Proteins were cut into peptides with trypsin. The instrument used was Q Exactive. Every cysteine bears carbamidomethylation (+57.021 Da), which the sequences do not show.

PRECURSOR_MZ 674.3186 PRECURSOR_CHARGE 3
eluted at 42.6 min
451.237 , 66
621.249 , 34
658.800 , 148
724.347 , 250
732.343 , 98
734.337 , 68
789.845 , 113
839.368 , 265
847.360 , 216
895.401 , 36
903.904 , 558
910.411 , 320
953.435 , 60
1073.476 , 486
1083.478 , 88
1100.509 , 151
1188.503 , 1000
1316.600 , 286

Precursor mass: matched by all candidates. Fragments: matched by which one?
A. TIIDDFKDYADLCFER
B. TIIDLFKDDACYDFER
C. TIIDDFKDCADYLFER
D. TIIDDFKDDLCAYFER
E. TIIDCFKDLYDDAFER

A
Ion types: b and y; matched: 12 for A, 4 for B, 9 for C, 9 for D and 4 for E.

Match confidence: near certain
Fragment assignments: y3 (451.237); y5 (724.347); y6 (839.368); y7 (910.411); y8 (1073.476); y9 (1188.503); y10 (1316.600); y10++ (658.800); y11++ (732.343); y12++ (789.845); y13++ (847.360); y14++ (903.904); y14-NH3++ (895.401)